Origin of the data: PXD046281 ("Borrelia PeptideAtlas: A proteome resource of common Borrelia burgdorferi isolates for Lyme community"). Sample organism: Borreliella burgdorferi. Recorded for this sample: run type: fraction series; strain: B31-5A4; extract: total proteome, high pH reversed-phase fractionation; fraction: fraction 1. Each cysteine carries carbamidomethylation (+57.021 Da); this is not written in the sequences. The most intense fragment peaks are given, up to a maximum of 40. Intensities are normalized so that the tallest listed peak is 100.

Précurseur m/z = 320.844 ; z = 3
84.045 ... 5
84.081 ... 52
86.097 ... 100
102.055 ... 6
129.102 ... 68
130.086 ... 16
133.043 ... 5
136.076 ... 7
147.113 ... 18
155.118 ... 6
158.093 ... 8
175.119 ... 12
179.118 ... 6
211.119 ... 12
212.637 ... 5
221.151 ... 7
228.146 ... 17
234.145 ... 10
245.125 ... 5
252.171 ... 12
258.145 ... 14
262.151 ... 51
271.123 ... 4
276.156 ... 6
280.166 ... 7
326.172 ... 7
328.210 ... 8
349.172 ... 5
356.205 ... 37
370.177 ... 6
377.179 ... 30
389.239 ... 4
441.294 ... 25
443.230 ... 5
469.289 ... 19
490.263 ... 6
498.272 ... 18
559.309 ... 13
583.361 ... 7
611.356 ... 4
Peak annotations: 147.113 -> y1 +K; 234.145 -> y2 +S; 349.172 -> y3 +D; 559.309 -> y5 +PL; 129.102 -> y1-H2O; 130.086 -> y1-NH3; 326.172 -> internal PLD; 84.081 -> immonium K-NH3; 86.097 -> immonium L/I; 133.043 -> immonium C(cam)
Candidate peptides: {"LCKPLDSK": "99%"}
Mods: only the fixed ones | Elemental formula: C41H73N11O13S | Calculated monoisotopic mass: 959.5110 Da | Share of listed intensity explained: 45% | Backbone bonds with an ion: 4 of 7 | Stretches of unproven order: L1-K3, P4-L5